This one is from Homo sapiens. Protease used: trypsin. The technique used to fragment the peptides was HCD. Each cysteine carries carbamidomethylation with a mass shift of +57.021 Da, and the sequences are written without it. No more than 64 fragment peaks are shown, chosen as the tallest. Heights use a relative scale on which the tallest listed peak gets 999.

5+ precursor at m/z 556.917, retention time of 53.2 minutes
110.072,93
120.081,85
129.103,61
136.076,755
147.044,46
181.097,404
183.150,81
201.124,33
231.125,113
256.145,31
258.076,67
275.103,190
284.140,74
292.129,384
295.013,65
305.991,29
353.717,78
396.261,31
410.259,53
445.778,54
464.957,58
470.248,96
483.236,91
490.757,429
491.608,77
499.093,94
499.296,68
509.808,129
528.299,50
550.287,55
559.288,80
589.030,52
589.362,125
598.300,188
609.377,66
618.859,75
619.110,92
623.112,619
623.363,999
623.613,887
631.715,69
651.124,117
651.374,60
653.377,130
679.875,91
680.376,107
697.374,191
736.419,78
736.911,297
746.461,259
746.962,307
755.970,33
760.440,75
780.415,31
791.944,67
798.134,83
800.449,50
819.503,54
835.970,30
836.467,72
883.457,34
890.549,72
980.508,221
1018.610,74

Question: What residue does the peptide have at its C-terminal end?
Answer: R = arginine.

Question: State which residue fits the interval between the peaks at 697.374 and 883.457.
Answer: For a gap of 186.083, the match is tryptophan (W), with residue mass 186.079.

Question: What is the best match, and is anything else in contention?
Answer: YQPLERLPLAQILKHPWVQAHSR
Match confidence: 99%

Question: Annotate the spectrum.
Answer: imm. Y = 136.076; y8^2 = 490.757; b2 = 292.129; y8 = 980.508; y6 = 697.374; b2-NH3 = 275.103; y5 = 598.300; y11^2 13C = 680.376; y4 = 470.248; imm. H = 110.072; y11^2 = 679.875; y20^3 = 798.134; y9^2 = 559.288; y12^2 = 736.419; y19^3 = 760.440; y13-NH3^2 = 791.944; internal-PLERL = 609.377; y9-H2O^2 = 550.287; y13^2 = 800.449; y7 = 883.457; y14^2 = 835.970

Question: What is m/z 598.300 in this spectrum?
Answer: The peak at m/z 598.300 is y5: the last 5 residues (QAHSR), charge 1+.

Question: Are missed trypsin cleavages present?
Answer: Missed cleavage count: 2; located after R6 and K14.